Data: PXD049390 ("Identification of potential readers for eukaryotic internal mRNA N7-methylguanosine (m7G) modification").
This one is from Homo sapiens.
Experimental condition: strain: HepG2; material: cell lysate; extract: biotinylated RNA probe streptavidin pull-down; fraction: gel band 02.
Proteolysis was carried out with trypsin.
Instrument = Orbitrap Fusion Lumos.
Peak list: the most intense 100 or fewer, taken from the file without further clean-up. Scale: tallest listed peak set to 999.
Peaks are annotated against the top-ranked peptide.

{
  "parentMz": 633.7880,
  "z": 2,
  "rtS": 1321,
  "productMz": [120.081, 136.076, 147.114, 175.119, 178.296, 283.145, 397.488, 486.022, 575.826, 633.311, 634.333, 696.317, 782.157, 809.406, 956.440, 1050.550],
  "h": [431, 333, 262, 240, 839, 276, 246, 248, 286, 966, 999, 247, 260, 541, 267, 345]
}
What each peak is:
| m/z | ion |
|---|---|
| 175.119 | y(1)+ +R |
| 696.317 | y(5)+ |
| 809.406 | y(6)+ +L |
| 956.440 | y(7)+ +M(ox) |
| 283.145 | a(2)+ |
| 120.081 | imm(F) |
| 136.076 | imm(Y) |
Best match: FYM(ox)LC(cam)LM(ox)TR 99%
Calculated mass: 1265.5607 Da
Error: +0.6 ppm
Explained intensity: 34%
Protein: DNA-directed RNA polymerase I subunit RPA2 (POLR1B, Q9H9Y6)
Precursor neutral mass: 1265.561 Da
Residues the ladder does not order: F1-Y2, C5-T8